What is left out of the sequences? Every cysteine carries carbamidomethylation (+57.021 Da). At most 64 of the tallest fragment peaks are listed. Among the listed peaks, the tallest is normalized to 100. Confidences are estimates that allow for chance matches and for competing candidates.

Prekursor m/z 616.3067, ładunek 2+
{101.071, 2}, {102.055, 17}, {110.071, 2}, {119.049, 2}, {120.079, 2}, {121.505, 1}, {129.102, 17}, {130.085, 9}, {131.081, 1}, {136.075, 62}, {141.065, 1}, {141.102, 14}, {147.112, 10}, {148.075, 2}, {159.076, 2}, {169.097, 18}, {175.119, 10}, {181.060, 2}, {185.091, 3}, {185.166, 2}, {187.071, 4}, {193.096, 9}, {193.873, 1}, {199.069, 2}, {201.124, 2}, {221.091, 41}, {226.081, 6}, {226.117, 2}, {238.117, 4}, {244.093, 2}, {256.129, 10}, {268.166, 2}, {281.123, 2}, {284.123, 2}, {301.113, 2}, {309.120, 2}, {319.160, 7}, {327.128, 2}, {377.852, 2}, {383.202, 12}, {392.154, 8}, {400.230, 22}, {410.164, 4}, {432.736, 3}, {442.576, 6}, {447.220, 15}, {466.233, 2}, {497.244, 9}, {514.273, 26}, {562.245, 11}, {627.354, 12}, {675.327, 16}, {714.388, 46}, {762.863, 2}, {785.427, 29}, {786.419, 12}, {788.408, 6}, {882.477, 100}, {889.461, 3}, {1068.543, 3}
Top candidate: YGEPASINPQR
How sure: 99%
Next best: none
Elemental formula: C53H82N16O18
Precursor error: -0.4 ppm
Explained intensity: 73%
Bond coverage: 9 of 10
Protein: DUF4468 domain-containing protein (HMPREF9195_01482, A0AA87TES8)
Precursor neutral mass: 1230.599 Da
Annotated peaks:
101.071 Q immonium
102.055 E immonium
131.081 internal-AS-CO
136.075 Y immonium
141.065 internal-AS-H2O
141.102 internal-PA-CO
159.076 internal-AS
169.097 internal-PA
175.119 y1
187.071 internal-GE
193.096 a2
201.124 internal-SI
221.091 b2
226.117 internal-PQ
238.117 internal-PAS-H2O
256.129 internal-PAS
284.123 internal-GEP
383.202 y3-NH3
400.230 y3
432.736 y8-H2O(2+)
497.244 y4-NH3
514.273 y4
627.354 y5
714.388 y6
785.427 y7
882.477 y8
1068.543 y10
Probably mixed in: ENTTIIDGAGDK/2 at m/z 617.30, with y1 147.112, b2 244.093, y3 319.160, y5 447.220, y6 562.245, y7 675.327, y9 889.461

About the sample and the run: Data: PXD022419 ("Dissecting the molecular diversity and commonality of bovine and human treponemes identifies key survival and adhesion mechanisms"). The sample: material: cell pellet. The proteins were cleaved with trypsin. Data acquired on Q Exactive.